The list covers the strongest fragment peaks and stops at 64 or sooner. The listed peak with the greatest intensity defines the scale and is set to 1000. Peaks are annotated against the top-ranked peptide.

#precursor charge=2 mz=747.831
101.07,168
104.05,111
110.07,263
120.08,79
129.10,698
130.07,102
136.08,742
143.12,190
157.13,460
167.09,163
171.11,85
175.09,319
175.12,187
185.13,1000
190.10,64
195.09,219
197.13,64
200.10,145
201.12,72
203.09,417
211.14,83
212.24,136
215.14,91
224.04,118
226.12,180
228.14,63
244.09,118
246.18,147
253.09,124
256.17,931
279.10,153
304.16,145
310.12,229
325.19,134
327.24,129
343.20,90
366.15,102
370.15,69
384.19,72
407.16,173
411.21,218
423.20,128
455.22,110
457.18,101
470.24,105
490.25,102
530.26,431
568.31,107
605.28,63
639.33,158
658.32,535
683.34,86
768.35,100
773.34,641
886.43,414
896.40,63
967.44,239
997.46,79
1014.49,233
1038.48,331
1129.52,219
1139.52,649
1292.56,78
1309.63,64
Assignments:
175.12,y1 +R
304.16,y2 +E
530.26,y4 +PE
658.32,y6 +GA
773.34,y7 +D
886.43,y8 +I
1014.49,y9 +Q
1129.52,y10 +D
203.09,b2 +MA
366.15,b3 +Y
997.46,y9-NH3
175.09,a2
226.12,int GAP
244.09,int DGA
407.16,int YDQ
101.07,immonium Q
104.05,immonium M
136.08,immonium Y
Matches:
- MAYDQIDGAPEER (very high)
PTMs: none | Formula: C62H95N17O24S | Backbone bonds with an ion: 9 of 12 | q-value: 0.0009 | From protein: Elongation factor Tu (tuf, P33166) | Taxon: Bacillus subtilis | Precursor neutral mass: 1493.647 Da | Termini: one end was not made by the enzyme

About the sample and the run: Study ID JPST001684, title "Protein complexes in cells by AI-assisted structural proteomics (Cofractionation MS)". The sample material stems from Bacillus subtilis subsp. subtilis str. 168. The sample: strain: 168. The protein sample was treated with trypsin for digestion. Acquisition was done on Q Exactive.